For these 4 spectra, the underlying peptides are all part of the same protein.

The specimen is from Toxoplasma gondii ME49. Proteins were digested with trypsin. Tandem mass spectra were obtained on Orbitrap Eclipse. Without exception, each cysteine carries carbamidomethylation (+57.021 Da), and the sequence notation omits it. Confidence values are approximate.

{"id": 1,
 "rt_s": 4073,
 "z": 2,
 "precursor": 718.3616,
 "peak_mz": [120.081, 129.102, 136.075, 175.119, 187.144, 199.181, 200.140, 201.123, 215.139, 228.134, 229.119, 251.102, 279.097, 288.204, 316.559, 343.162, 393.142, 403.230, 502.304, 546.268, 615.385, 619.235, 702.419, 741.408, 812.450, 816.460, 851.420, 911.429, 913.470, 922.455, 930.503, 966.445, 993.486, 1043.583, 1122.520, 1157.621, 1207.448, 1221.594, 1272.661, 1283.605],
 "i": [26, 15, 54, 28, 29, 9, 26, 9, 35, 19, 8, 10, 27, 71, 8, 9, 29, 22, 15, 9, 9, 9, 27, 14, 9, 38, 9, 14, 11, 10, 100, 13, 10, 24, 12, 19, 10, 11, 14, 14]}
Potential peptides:
#1 YDNLNNSLVDLR, confident, 99%
Matched peaks: y1 (175.119), y2 (288.204), y3 (403.230), y4 (502.304), y5 (615.385), y6 (702.419), y7 (816.460), y8 (930.503), y9 (1043.583), y10 (1157.621), y11 (1272.661), b2 (279.097), b3 (393.142), y8-NH3 (913.470), a2 (251.102), internal NL-CO (200.140), internal SL (201.123), internal NL (228.134), internal DL (229.119), internal DNL (343.162), imm Y (136.075)

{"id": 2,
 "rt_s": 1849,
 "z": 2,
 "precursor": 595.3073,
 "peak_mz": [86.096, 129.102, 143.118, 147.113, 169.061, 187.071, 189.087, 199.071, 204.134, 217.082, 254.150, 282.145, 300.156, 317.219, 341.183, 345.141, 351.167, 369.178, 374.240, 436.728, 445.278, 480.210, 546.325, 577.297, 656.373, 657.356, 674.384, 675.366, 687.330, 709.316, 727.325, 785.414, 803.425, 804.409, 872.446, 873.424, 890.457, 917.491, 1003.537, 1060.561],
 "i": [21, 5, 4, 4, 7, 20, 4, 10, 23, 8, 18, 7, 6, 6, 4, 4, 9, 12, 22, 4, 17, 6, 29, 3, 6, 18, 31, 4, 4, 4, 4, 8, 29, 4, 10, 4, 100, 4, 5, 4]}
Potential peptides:
#1 EGISEQTAGLGK, confident, 99%
Matched peaks: y1 (147.113), y2 (204.134), y3 (317.219), y4 (374.240), y5 (445.278), y6 (546.325), y7 (674.384), y8 (803.425), y9 (890.457), y10 (1003.537), y11 (1060.561), b2 (187.071), b3 (300.156), y1-H2O (129.102), y7-H2O (656.373), y7-NH3 (657.356), y8-H2O (785.414), y9-H2O (872.446), y9-NH3 (873.424), y9-H2O 2+ (436.728), b2-H2O (169.061), b3-H2O (282.145), b4-H2O (369.178), b7-H2O (727.325), internal SE-CO (189.087), internal SE-H2O (199.071), internal SE (217.082), internal SEQ (345.141), imm L/I (86.096)

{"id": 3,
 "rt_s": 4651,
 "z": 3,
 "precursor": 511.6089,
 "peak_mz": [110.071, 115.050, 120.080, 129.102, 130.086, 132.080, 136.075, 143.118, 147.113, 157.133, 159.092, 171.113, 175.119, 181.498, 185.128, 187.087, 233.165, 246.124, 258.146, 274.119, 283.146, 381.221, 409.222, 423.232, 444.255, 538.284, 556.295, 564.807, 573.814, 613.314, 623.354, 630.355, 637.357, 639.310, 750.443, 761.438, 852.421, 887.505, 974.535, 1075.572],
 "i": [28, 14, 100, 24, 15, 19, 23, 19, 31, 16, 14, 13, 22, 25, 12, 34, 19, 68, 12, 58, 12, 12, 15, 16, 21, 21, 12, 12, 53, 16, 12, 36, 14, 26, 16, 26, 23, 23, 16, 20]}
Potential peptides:
#1 SWIATSHLLTFEK, confident, 99%
Matched peaks: y1 (147.113), y5 (637.357), y6 (750.443), y7 (887.505), y7 2+ (444.255), y8 (974.535), y9 (1075.572), y10 2+ (573.814), y11 2+ (630.355), b2 (274.119), y1-H2O (129.102), y1-NH3 (130.086), y2-H2O (258.146), y10-H2O 2+ (564.807), a2 (246.124), internal IA-CO (157.133), internal IA (185.128), imm H (110.071), imm F (120.080), imm W (159.092)

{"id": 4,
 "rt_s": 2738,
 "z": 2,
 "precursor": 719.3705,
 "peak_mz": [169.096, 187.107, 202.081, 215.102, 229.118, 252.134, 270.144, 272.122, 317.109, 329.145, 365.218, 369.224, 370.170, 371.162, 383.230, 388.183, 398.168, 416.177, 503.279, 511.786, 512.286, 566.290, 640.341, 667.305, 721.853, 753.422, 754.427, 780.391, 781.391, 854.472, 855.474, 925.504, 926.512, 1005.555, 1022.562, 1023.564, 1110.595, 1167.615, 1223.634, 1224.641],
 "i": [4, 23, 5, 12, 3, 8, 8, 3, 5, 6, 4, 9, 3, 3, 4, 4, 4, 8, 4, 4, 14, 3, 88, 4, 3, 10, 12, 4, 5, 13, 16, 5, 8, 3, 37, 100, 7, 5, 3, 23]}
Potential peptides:
#1 DVGGSPATIPSSPPR, confident, 99%
Matched peaks: y3 (369.224), y6 (640.341), y7 (753.422), y8 (854.472), y9 (925.504), y10 (1022.562), y10 2+ (511.786), y13 (1223.634), b2 (215.102), b3 (272.122), b4 (329.145), b5 (416.177), b5-H2O (398.168), b8-H2O (667.305), b9-H2O (780.391), a2 (187.107), a5 (388.183), internal PA (169.096), internal GGS (202.081), internal PAT-H2O (252.134), internal PAT (270.144), internal PATI (383.230)

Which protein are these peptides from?
Transmembrane protein (TGME49_311210, S8EUS1).